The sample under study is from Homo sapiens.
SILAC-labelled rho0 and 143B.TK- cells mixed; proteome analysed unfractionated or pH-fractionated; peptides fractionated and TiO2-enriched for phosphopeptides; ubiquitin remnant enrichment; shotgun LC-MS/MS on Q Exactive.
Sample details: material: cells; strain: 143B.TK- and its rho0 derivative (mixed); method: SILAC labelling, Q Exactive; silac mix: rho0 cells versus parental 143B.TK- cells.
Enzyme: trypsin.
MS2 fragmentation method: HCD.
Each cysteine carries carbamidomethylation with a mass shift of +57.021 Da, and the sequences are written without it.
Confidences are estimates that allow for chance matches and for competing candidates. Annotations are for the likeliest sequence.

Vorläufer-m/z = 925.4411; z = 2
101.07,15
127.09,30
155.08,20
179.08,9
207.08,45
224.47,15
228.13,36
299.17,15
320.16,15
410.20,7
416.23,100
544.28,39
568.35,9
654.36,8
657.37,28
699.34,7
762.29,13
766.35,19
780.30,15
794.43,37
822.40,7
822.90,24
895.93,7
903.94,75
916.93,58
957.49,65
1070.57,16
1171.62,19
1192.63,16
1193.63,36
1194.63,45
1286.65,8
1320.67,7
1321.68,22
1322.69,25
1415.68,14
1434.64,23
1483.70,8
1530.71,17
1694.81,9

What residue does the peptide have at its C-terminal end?
The residue is arginine (R).

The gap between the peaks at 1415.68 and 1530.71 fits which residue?
Spacing 115.03 -> aspartate (D), residue mass 115.03.

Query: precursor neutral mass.
The m/z less the proton mass (1.00728), all multiplied by 2, is 1848.868 Da.

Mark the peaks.
101.07 (immonium Q), 179.08 (a(1)), 207.08 (b(1)), 320.16 (b(2)), 416.23 (y(4)), 544.28 (y(5)), 657.37 (y(6)), 699.34 (y(12)-H2O(2+)), 762.29 (b(6)-H2O), 766.35 (b(12)(2+)), 780.30 (b(6)), 794.43 (y(7)), 822.40 (y(14)(2+)), 916.93 (prec-NH3(2+)), 957.49 (y(8)), 1070.57 (y(9)), 1171.62 (y(10)), 1286.65 (y(11)), 1415.68 (y(12)), 1434.64 (b(11)), 1530.71 (y(13))

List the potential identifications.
{"(carb)-YLDEDTIYHLQPSGR": "almost certain, 99%"}

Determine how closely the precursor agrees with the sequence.
From the calculated m/z, 925.4394, an error of +1.8 ppm follows.

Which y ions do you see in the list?
y4, y5, y6, y7, y8, y9, y10, y11, y12, y13 and y14.

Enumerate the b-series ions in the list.
b1, b2, b6, b11 and b12.

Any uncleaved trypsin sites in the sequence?
No site was missed.